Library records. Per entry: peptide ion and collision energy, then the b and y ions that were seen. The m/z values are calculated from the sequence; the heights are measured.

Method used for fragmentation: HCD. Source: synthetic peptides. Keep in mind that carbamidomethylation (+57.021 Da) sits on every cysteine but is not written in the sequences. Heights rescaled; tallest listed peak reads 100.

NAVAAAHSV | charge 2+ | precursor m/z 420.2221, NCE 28
118.09=2.0 y1
186.09=68.0 b2
205.12=4.0 y2
278.15=1.0 y6^2+
285.16=46.0 b3
327.68=2.0 y7^2+
342.18=37.0 y3
356.19=2.0 b4
413.21=18.0 y4
484.25=28.0 y5
555.29=100.0 y6
654.36=54.0 y7
725.39=4.0 y8

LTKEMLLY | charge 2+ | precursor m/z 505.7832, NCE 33
182.08=100.0 y1
215.14=7.0 b2
295.17=36.0 y2
343.23=7.0 b3
358.70=2.0 b6^2+
408.25=2.0 y3
472.28=11.0 b4
603.32=32.0 b5
716.40=66.0 b6
796.43=11.0 y6
829.49=14.0 b7
897.48=9.0 y7

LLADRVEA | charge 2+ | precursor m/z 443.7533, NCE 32
227.18=8.0 b2
474.27=8.0 y4
569.34=1.0 b5
589.29=14.0 y5
660.33=100.0 y6
773.42=28.0 y7

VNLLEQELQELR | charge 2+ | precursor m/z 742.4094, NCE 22
175.12=30.0 y1
214.12=56.7 b2
288.20=20.0 y2
327.20=83.3 b3
417.25=33.3 y3
440.29=36.7 b4
545.30=40.0 y4
569.33=26.7 b5
579.31=3.3 y9^2+
635.85=36.7 y10^2+
658.39=30.0 y5
692.88=13.3 y11^2+
697.39=13.3 b6
787.43=33.3 y6
826.43=16.7 b7
915.49=63.3 y7
939.51=16.7 b8
1044.53=100.0 y8
1067.57=13.3 b9
1157.62=53.3 y9
1196.62=10.0 b10
1270.70=20.0 y10
1309.70=13.3 b11

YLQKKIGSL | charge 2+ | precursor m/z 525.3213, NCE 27
132.10=7.0 y1
219.13=11.0 y2
276.16=7.0 y3
277.15=49.0 b2
387.25=36.0 y7^2+
387.75=12.0 b6^2+
389.24=4.0 y4
405.21=11.0 b3
416.26=3.0 b7^2+
443.79=81.0 y8^2+
459.77=11.0 b8^2+
517.33=35.0 y5
533.31=3.0 b4
645.43=63.0 y6
661.40=9.0 b5
773.49=100.0 y7
774.49=44.0 b6
831.51=5.0 b7
886.57=10.0 y8
918.54=2.0 b8